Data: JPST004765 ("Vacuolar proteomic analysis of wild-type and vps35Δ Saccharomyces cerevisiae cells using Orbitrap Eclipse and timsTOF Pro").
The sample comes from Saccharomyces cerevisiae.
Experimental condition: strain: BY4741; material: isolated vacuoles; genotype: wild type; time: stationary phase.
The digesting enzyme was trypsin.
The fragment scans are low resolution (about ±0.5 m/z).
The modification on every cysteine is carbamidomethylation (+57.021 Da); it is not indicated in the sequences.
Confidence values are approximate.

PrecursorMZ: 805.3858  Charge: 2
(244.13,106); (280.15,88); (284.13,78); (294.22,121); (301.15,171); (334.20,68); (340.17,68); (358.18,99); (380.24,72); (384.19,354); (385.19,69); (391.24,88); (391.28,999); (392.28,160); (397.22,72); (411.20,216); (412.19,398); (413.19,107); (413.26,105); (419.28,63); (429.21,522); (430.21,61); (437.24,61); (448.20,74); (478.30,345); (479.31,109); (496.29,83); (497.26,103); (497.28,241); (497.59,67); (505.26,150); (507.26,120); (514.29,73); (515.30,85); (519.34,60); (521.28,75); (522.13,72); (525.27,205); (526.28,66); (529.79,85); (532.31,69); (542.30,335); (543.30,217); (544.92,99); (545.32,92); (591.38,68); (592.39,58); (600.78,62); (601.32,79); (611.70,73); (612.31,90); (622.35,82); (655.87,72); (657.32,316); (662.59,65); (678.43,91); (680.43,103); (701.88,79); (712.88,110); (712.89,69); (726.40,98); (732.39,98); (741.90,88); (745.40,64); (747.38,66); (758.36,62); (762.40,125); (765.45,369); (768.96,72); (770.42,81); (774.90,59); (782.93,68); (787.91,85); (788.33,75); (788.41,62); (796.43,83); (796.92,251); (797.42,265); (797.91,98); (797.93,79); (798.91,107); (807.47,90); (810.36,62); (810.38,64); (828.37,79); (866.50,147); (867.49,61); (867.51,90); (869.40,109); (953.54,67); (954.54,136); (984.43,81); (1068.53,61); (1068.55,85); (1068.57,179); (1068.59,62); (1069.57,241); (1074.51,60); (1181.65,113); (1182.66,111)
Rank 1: AGGNELDSTSSLSPFK 0.99
Chemical formula: C68H108N18O27; Monoisotopic mass: 1608.7631 Da; Protein match: Endoplasmic reticulum junction formation protein lunapark (LNP1, P38878); Position in protein: 204-219; Organism: Saccharomyces cerevisiae; Neutral mass: 1608.757 Da; Specificity: one end was not made by the enzyme
Fragment matches: 294.22 = y2, 391.28 = y3, 392.28 = y3 iso1, 411.20 = b5-H2O, 412.19 = b5-NH3, 413.19 = b5-NH3 iso1, 429.21 = b5, 430.21 = b5 iso1, 478.30 = y4, 479.31 = y4 iso1, 514.29 = a6, 525.27 = b6-NH3, 526.28 = b6-NH3 iso1, 542.30 = b6, 591.38 = y5, 655.87 = y12 2+, 657.32 = b7, 678.43 = y6, 712.88 = y13 2+, 726.40 = b8-H2O, 747.38 = y7-H2O, 765.45 = y7, 796.43 = parent-H2O 2+, 828.37 = b9-NH3, 866.50 = y8, 867.49 = y8 iso1, 953.54 = y9, 1068.57 = y10, 1181.65 = y11